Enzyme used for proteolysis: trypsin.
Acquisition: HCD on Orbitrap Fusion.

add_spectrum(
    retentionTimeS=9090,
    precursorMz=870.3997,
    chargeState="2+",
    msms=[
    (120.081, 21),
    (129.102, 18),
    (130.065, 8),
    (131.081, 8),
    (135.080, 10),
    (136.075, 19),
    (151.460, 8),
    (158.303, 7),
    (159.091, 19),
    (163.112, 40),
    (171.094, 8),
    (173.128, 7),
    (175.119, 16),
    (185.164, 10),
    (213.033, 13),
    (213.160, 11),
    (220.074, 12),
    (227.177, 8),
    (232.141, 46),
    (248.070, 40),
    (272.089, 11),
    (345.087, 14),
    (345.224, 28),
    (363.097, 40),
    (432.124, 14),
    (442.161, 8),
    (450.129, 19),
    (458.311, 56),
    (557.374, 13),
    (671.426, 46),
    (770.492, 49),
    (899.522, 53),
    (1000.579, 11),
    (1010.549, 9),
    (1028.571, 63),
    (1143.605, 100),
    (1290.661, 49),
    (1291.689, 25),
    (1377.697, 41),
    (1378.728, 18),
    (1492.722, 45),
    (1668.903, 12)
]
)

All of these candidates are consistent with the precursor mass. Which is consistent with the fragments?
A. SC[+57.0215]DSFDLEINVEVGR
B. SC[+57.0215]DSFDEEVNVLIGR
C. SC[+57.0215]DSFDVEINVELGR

B

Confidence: firm, 99%
Peaks accounted for:
120.081 imm F
175.119 y1
185.164 internal VL-CO
213.160 internal VL
220.074 a2
227.177 internal LI
232.141 y2
248.070 b2
345.087 b3-H2O
345.224 y3
363.097 b3
432.124 b4-H2O
450.129 b4
458.311 y4
557.374 y5
671.426 y6
770.492 y7
899.522 y8
1010.549 y9-H2O
1028.571 y9
1143.605 y10
1290.661 y11
1377.697 y12
1492.722 y13